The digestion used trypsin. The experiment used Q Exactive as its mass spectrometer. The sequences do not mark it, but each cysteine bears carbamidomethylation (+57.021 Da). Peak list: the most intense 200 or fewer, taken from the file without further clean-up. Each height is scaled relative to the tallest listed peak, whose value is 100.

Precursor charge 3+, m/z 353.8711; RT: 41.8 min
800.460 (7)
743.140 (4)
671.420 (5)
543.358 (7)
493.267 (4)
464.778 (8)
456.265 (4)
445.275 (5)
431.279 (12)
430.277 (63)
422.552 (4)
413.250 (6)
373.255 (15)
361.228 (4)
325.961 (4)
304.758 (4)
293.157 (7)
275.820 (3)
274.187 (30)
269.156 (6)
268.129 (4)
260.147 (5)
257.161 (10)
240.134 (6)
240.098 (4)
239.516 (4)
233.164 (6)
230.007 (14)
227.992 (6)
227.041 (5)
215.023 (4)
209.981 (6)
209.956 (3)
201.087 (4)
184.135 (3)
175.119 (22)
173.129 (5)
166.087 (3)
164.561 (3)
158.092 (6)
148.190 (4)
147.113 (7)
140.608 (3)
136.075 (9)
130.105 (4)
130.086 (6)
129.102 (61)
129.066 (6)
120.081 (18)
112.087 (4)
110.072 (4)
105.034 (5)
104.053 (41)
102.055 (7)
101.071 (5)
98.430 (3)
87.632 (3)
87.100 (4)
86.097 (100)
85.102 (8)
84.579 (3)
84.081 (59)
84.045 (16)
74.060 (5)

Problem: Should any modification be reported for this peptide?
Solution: No, nothing to report.

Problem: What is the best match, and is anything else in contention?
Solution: MKEQLGVVR
Match probability: 0.99

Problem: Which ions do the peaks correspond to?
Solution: [(84.045, "imm(E-H2O)"), (84.081, "imm(K-NH3)"), (86.097, "imm(L/I)"), (87.100, "imm(L/I) 13C"), (101.071, "imm(Q)"), (102.055, "imm(E)"), (104.053, "imm(M)"), (112.087, "imm(R-NH3)"), (158.092, "y1-NH3"), (175.119, "y1"), (257.161, "y2-NH3"), (274.187, "y2"), (373.255, "y3"), (413.250, "y4-NH3"), (430.277, "y4"), (431.279, "y4 13C"), (456.265, "y8-NH3^2+"), (464.778, "y8^2+"), (543.358, "y5"), (671.420, "y6"), (800.460, "y7")]

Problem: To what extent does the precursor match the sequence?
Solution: The m/z should be 353.8708 in theory, so the error is +0.8 ppm.

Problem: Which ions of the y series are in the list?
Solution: y1, y2, y3, y4, y5, y6, y7 and y8.